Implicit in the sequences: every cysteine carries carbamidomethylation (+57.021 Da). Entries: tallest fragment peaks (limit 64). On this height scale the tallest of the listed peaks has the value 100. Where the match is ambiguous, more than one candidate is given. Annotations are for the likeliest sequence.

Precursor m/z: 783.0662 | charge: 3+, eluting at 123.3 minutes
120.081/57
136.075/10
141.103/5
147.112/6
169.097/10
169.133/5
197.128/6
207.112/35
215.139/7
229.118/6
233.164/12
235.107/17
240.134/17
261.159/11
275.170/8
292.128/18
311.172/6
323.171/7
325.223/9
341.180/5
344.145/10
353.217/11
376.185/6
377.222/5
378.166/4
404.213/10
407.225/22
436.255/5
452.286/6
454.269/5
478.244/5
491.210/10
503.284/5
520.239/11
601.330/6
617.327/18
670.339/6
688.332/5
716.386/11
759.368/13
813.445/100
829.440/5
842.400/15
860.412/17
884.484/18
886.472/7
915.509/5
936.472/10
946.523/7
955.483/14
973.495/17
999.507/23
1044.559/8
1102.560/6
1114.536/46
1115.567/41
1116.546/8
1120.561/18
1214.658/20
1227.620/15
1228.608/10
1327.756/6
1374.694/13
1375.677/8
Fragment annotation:
  120.081 F immonium
  147.112 y_1
  169.133 internal PV-28
  197.128 internal PV
  207.112 a_2
  215.139 internal TI
  229.118 internal LD
  233.164 internal IF-28
  235.107 b_2
  261.159 internal IF
  275.170 y_3
  292.128 b_3
  311.172 internal PVN
  341.180 internal PAAT
  344.145 internal IDD
  376.185 internal FID
  404.213 y_4
  407.225 y_8^2+
  491.210 internal FIDD
  503.284 y_5
  520.239 b_5
  601.330 internal PAATIF
  617.327 y_6
  688.332 b_7
  716.386 y_7
  759.368 b_8
  813.445 y_8
  842.400 b_9-18
  860.412 b_9
  884.484 y_9
  955.483 b_10-18
  973.495 b_10
  999.507 y_10
  1102.560 b_11-18
  1114.536 y_11
  1120.561 b_11
  1227.620 y_12
  1374.694 y_13
Interpretation: SFGLDPAATIFIDDAPVNVEGAK, probability 0.99
Mods: none; Calculated monoisotopic mass: 2346.1743 Da; Explained intensity: 72%; Cleavages seen: 18 of 22; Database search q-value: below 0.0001; Order not shown by the fragments: S1-F2, L4-D5, P6-A7, G21-A22
Looks chimeric with: APAIVAEINALLDEK (2+), giving b_2 169.097, b_3 240.134, b_4 353.217, b_5 452.286, y_8 915.509, y_9 1044.559, y_11 1214.658

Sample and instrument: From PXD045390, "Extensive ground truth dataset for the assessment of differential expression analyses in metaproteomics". Protease for the digest: trypsin. Mass spectrometer Orbitrap Exploris 480, fragmentation HCD.